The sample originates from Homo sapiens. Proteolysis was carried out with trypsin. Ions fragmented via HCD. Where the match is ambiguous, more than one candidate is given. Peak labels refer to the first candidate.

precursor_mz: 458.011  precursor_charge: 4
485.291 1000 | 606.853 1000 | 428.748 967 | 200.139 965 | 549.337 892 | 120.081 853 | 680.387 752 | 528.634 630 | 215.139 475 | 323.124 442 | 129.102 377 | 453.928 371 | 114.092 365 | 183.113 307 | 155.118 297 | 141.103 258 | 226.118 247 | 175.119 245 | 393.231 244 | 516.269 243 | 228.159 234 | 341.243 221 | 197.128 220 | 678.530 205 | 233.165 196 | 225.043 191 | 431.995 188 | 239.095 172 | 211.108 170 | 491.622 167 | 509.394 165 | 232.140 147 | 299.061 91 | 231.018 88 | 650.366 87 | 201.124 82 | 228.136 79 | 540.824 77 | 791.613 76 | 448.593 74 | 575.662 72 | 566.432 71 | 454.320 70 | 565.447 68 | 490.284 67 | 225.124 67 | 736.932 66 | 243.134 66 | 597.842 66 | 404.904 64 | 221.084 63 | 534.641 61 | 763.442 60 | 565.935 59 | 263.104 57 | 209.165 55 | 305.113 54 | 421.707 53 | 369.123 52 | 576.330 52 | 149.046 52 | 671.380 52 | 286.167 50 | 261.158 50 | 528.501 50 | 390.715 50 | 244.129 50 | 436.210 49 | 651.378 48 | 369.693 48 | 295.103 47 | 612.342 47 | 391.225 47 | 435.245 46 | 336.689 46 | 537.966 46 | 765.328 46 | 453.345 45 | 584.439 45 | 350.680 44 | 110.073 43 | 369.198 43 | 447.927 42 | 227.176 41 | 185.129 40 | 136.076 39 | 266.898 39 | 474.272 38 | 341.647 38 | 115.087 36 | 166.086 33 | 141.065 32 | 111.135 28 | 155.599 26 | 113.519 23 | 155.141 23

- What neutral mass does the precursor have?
  Using (m/z − 1.00728) × 4, the mass is 1828.015 Da.

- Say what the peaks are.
  y1 at 175.12; y2 at 232.14; y3 at 369.20; y4 at 516.27; y5++ at 336.69; y6++ at 393.23; y7++ at 428.75; y7+++ at 286.17; y8++ at 485.29; y9++ at 549.34; y10++ at 606.85; y10+++ at 404.90; y11++ at 680.39; y11+++ at 453.93; y12++ at 736.93; y12+++ at 491.62; y13+++ at 534.64; b2 at 228.14; y9-NH3++ at 540.82; y10-H2O++ at 597.84; y11-H2O++ at 671.38; b2-NH3 at 211.11; a2 at 200.14; internal-LA at 185.13; internal-IE-CO at 215.14; internal-IE-H2O at 225.12; internal-LF-CO at 233.17; internal-IE at 243.13; internal-DK at 244.13; internal-LF at 261.16; internal-FD at 263.10; immonium H at 110.07; immonium F at 120.08

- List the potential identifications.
  NIELFDKLALRFHGR (confident)

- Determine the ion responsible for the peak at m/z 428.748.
  m/z 428.748 is labelled y7++, which refers to the last 7 residues (ALRFHGR), charge 2+.

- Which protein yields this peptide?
  BTB/POZ domain-containing adapter for CUL3-mediated RhoA degradation protein 1 (KCTD13, Q8WZ19), residues 195 to 209.

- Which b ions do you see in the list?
  b2.

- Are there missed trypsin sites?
  Uncut after K7 and R11; total 2.